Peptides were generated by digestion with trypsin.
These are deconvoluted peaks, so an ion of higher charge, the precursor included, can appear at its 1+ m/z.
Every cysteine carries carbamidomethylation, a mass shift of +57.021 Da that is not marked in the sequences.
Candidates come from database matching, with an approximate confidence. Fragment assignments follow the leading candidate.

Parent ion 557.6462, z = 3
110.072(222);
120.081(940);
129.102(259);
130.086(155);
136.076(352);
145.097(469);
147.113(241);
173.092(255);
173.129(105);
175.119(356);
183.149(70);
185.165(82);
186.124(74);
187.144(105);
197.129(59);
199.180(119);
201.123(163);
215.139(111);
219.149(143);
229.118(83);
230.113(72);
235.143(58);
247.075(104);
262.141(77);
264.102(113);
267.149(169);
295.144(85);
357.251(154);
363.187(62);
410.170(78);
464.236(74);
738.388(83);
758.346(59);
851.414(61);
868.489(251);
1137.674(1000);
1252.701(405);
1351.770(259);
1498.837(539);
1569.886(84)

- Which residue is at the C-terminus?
  R = arginine.

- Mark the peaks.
  175.119 y1, 868.489 y8, 1137.674 y10, 1252.701 y11, 1351.770 y12, 1498.837 y13, 1569.886 y14, 173.092 b2, 145.097 a2, 187.144 internal IT-CO, 197.129 internal IT-H2O, 201.123 internal DL-CO, 215.139 internal IT, 229.118 internal DL, 120.081 F immonium

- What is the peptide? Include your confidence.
  TAFVDLRPGPLITDR (99%)

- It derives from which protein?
  Reticulon-4-interacting protein 1, mitochondrial (LOC118277462, A0A9R0EW68, Spodoptera frugiperda), residues 384 to 398 (not unique: other genes encoding it, 1).